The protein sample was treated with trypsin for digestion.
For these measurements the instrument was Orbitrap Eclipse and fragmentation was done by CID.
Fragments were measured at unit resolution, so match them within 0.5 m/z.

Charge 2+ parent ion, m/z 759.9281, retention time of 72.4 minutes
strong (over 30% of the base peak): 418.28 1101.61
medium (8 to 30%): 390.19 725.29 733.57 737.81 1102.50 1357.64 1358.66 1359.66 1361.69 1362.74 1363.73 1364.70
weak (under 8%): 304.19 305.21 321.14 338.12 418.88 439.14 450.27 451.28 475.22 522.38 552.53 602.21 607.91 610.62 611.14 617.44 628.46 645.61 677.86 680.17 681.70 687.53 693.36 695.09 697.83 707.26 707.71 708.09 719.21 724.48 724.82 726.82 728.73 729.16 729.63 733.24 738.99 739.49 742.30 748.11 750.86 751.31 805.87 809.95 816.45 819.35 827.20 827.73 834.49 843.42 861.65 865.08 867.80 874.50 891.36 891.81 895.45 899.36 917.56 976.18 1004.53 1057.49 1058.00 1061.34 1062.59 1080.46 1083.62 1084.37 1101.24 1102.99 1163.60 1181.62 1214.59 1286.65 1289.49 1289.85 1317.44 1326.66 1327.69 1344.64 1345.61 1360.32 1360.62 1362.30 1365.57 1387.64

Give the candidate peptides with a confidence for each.
[+304.2071]-LPLSTTYTYR (very strong)

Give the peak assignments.
y9 (1101.61); b1 (418.28); y9 isotope (1102.50); a1 (390.19); b3 (628.46); y7 (891.36); b7 (1080.46); b8 (1181.62); b9 (1344.64); y9-H2O (1083.62); b9 isotope (1345.61)